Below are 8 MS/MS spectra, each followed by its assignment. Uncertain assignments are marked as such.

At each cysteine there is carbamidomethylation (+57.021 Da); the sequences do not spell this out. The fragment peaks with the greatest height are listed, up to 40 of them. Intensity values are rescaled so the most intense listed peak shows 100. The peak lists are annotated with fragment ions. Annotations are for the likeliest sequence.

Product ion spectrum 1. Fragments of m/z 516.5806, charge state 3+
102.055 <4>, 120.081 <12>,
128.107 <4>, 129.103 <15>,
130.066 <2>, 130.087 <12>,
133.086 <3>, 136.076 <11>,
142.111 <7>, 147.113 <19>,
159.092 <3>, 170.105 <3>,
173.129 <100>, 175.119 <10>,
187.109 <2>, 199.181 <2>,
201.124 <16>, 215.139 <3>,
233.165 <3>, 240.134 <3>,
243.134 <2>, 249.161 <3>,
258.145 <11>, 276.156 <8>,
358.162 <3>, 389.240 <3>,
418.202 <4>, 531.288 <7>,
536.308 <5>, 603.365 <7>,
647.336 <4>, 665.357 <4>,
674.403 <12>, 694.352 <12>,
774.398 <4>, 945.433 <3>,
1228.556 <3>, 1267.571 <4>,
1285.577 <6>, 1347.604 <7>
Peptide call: unknown
Precursor neutral mass: 1546.720 Da

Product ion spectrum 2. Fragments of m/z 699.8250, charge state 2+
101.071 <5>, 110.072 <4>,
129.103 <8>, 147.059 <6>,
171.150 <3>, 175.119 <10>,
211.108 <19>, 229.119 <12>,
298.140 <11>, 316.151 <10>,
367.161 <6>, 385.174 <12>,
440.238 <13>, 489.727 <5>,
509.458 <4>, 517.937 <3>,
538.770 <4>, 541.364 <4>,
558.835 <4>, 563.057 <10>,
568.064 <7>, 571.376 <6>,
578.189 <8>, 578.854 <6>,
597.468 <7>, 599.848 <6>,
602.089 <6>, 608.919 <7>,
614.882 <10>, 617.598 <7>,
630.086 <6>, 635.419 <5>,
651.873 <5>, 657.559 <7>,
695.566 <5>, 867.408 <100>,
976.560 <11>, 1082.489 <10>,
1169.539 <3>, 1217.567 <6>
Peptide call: unknown
Precursor neutral mass: 1397.635 Da

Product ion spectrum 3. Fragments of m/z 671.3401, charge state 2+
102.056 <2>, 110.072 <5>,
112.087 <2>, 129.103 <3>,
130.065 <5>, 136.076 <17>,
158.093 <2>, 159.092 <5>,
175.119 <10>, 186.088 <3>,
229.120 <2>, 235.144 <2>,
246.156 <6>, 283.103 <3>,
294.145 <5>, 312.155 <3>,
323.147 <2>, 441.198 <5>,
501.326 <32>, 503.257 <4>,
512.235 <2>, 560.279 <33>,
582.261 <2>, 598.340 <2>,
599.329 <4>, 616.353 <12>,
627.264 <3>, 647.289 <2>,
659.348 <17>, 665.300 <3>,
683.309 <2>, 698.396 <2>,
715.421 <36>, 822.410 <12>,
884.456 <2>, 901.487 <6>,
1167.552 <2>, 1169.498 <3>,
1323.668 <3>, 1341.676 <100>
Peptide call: unassigned
Precursor neutral mass: 1340.666 Da

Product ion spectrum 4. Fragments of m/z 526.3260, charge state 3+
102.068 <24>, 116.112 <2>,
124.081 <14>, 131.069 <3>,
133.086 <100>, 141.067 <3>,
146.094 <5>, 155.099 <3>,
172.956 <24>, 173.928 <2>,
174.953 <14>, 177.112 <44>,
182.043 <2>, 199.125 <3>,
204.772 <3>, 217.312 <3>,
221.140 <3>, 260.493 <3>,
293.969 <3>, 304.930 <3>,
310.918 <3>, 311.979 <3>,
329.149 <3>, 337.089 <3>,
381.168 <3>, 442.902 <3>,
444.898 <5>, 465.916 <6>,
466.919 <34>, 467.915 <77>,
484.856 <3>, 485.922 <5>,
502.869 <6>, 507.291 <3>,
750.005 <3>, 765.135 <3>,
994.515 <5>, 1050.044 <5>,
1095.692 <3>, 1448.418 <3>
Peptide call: no confident match
Precursor neutral mass: 1575.956 Da

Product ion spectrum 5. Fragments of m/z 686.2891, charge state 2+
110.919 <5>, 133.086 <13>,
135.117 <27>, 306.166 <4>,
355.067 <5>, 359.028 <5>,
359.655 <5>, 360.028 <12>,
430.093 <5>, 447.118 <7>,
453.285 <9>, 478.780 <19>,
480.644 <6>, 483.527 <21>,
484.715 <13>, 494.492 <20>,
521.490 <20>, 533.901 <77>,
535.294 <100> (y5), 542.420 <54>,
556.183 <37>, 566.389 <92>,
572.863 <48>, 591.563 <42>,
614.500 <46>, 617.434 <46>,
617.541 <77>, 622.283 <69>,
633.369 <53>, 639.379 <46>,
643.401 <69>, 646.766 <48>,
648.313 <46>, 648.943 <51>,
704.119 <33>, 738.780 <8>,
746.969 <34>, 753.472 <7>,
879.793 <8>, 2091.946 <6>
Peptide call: DEDM[Oxidation]CVAAAAFR - 0.50
Precursor neutral mass: 1370.564 Da

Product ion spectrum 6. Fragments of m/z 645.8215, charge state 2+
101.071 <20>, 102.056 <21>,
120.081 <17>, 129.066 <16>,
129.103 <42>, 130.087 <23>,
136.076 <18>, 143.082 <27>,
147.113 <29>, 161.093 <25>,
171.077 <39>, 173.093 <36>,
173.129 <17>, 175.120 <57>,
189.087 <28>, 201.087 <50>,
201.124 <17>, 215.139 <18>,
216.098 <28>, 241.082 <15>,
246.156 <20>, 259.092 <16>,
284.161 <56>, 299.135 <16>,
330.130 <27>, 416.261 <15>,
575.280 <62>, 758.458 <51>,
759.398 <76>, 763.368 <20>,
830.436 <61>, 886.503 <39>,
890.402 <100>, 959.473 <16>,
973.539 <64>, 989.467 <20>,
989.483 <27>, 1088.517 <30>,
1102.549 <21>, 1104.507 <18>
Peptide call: none found
Precursor neutral mass: 1289.628 Da

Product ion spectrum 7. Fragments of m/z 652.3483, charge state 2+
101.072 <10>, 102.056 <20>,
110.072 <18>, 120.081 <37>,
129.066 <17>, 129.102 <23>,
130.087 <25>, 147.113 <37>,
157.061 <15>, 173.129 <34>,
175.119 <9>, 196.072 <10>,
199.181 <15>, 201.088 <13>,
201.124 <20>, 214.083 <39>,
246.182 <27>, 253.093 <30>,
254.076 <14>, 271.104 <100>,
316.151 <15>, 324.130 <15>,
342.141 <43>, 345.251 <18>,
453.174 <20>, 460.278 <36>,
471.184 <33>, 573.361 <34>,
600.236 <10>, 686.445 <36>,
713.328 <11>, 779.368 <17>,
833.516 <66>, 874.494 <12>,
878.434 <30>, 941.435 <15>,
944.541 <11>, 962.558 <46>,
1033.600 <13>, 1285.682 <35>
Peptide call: not identified
Precursor neutral mass: 1302.682 Da

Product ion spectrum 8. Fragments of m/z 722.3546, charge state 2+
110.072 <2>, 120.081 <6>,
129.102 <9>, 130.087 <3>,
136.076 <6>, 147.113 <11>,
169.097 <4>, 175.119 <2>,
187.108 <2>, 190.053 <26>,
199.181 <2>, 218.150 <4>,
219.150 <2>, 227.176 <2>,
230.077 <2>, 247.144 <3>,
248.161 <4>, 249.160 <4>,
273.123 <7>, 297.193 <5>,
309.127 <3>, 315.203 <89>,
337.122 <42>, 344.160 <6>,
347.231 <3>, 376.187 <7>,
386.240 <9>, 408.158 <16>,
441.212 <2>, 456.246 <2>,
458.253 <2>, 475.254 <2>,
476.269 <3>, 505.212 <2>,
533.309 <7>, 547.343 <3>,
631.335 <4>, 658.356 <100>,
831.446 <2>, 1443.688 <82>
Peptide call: unassigned
Precursor neutral mass: 1442.695 Da

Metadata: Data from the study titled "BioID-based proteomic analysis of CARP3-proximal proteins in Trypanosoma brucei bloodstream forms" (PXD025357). Taxon: Trypanosoma brucei. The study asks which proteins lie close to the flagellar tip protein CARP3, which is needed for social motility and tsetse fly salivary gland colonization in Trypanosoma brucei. Protease for the digest: trypsin. The instrument in this experiment was Q Exactive. Note that fragments of known charge are reported as if singly charged.